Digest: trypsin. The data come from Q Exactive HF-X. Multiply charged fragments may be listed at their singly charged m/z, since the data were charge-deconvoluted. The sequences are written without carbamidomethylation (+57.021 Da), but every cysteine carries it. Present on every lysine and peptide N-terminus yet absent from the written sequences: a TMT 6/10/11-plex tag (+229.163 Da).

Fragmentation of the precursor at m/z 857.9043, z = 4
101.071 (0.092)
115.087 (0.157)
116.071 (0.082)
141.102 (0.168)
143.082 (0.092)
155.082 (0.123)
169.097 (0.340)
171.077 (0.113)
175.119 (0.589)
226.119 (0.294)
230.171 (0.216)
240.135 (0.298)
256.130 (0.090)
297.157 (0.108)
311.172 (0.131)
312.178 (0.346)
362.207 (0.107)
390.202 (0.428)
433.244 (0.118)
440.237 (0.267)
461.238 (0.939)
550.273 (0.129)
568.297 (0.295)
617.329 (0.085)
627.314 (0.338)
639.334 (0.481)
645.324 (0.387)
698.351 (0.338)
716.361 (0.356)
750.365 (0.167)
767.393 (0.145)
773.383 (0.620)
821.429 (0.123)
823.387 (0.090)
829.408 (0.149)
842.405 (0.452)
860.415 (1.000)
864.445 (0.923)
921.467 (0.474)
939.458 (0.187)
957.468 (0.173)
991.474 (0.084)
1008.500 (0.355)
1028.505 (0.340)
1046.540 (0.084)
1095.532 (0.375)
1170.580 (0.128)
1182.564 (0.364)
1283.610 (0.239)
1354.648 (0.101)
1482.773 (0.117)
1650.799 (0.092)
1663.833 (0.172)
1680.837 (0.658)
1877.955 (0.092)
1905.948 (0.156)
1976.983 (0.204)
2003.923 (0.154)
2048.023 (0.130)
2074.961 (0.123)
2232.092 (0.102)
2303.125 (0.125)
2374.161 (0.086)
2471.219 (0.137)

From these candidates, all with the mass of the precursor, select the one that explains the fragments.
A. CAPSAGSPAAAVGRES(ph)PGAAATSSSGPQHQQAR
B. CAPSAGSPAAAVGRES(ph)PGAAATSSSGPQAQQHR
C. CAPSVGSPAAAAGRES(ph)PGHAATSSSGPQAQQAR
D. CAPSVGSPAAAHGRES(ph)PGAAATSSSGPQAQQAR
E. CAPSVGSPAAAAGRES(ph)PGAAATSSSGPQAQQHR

B fits best.

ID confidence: 99%
Peaks accounted for: 101.071 -> immonium Q; 115.087 -> int. AA-CO; 141.102 -> int. AP-CO; 143.082 -> int. AA; 155.082 -> int. PG; 169.097 -> int. AP; 175.119 -> y(1); 226.119 -> int. PQ; 230.171 -> tag ion; 240.135 -> int. PAA; 256.130 -> int. APS; 297.157 -> int. PQA; 311.172 -> int. PAAA; 312.178 -> y(2); 362.207 -> a(1); 390.202 -> b(1); 433.244 -> a(2); 440.237 -> y(3); 461.238 -> b(2); 568.297 -> y(4); 617.329 -> a(4); 627.314 -> b(4)-H2O; 639.334 -> y(5); 645.324 -> b(4); 698.351 -> b(5)-H2O; 716.361 -> b(5); 750.365 -> y(6)-NH3; 767.393 -> y(6); 773.383 -> b(6); 842.405 -> b(7)-H2O; 860.415 -> b(7); 864.445 -> y(7); 921.467 -> y(8); 939.458 -> b(8)-H2O; 957.468 -> b(8); 991.474 -> y(9)-NH3; 1008.500 -> y(9); 1028.505 -> b(9); 1095.532 -> y(10); 1170.580 -> b(11); 1182.564 -> y(11); 1283.610 -> y(12); 1354.648 -> y(13); 1482.773 -> b(14); 1650.799 -> y(17); 1680.837 -> b(16)-H3PO4; 1905.948 -> b(19)-H3PO4; 1976.983 -> b(20)-H3PO4; 2003.923 -> b(19); 2048.023 -> b(21)-H3PO4; 2074.961 -> b(20); 2232.092 -> y(23)-H3PO4; 2303.125 -> y(24)-H3PO4; 2374.161 -> y(25)-H3PO4; 2471.219 -> y(26)-H3PO4